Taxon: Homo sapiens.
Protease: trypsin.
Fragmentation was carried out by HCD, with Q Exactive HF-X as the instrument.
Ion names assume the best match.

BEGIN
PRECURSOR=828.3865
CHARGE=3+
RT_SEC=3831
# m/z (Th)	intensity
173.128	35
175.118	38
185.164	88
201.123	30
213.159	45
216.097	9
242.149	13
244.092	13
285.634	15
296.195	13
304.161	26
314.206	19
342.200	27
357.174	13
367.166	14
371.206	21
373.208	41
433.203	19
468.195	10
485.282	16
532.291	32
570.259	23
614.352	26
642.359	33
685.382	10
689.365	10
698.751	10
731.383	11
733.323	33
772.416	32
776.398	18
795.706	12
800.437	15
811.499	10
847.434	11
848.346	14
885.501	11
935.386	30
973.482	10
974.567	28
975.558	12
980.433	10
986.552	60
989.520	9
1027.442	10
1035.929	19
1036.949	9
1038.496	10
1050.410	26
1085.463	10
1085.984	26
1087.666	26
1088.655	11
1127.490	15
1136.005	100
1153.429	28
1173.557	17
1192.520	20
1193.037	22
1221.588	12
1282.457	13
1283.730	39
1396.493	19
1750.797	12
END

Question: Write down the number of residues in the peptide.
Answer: The peptide has 20 residues.

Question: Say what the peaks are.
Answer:
y1 +R	175.118
y2 +E	304.161
y3 +E	433.203
y4 +H	570.259
y4²⁺	285.634
y5 +Y	733.323
y5²⁺	367.166
y6 +D	848.346
y7 +S	935.386
y7²⁺	468.195
y8 +D	1050.410
y9 +C	1153.429
y10 +E	1282.457
y11 +N	1396.493
y11²⁺	698.751
y16²⁺	1035.929
y17²⁺ +V	1085.463
y18²⁺ +T	1136.005
b2 +VL	213.159
b3 +T	314.206
b7	811.499
b8 +Y	974.567
b9 +I	1087.666
b15	1750.797
y16-NH3²⁺	1027.442
y18-NH3²⁺	1127.490
b3-H2O	296.195
a2	185.164
int. TV-CO	173.128
int. TV	201.123
int. NE-CO	216.097
int. NE	244.092
int. INE	357.174

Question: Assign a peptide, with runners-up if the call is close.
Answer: VLTVLREYINECDSDYHEER
Estimated probability: 0.99